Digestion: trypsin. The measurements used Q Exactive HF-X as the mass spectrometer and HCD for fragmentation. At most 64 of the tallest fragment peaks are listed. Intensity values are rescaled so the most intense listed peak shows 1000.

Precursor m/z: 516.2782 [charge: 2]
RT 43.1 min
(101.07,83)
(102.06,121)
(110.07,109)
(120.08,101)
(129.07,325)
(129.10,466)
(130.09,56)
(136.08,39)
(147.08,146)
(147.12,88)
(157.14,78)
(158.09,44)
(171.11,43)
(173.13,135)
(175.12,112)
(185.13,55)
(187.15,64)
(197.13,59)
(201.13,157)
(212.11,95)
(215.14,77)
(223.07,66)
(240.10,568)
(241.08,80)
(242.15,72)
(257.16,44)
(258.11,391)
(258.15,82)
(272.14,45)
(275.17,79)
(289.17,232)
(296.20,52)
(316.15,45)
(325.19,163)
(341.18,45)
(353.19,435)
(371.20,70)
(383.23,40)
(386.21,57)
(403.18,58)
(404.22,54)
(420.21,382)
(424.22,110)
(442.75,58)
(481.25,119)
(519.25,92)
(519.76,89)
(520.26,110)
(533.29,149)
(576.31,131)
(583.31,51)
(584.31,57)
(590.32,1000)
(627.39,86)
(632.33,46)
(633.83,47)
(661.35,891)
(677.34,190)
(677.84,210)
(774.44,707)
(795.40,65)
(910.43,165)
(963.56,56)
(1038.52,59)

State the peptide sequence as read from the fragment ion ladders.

The neutral mass calculated from the precursor m/z 516.2782 and charge 2+ is 1030.542 Da.

y series, reading in from the C-terminus, initial value water plus a proton (19.018):
y1 175.12: +156.10 = R
y ion 289.17: +114.05 = perhaps N, or G + G
y ion 420.21: +131.04 = M
y ion 533.29: +113.08 = L/I
y ion 590.32: +57.03 = G
y ion 661.35: +71.03 = A
y ion 774.44: +113.09 = L/I
Taking the last y ion from MH+ leaves 257.11 = a gap that may be A + W, or E + Q (this step gives no order)

b ladder from the N-terminus, baseline proton = 1.007:
b2 258.11: +257.10 = a gap that may be A + W, or E + Q (this step gives no order)
b3 371.20: +113.09 = L/I

From these steps alone: <257.10>LAGLM<114.05>R. I and L are not distinguished.

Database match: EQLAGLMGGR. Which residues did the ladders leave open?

- EQ: calculated 257.101, observed 257.10
- GG: calculated 114.043, observed 114.05
Its calculated mass is 1030.523 Da, and the precursor gives 1030.542.

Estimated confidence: confident
Marked peaks: y1 at 175.12 | y3 at 289.17 | y4 at 420.21 | y5 at 533.29 | y6 at 590.32 | y7 at 661.35 | y8 at 774.44 | b2 at 258.11 | b3 at 371.20 | y1-NH3 at 158.09 | y3-NH3 at 272.14 | y4-NH3 at 403.18 | b2-H2O at 240.10 | b2-NH3 at 241.08 | b3-H2O at 353.19 | b4-H2O at 424.22 | b5-H2O at 481.25 | a1 at 102.06 | internal-AG at 129.07 | internal-LA-CO at 157.14 | internal-GL at 171.11 | internal-LA at 185.13 | internal-QL at 242.15 | imm Q at 101.07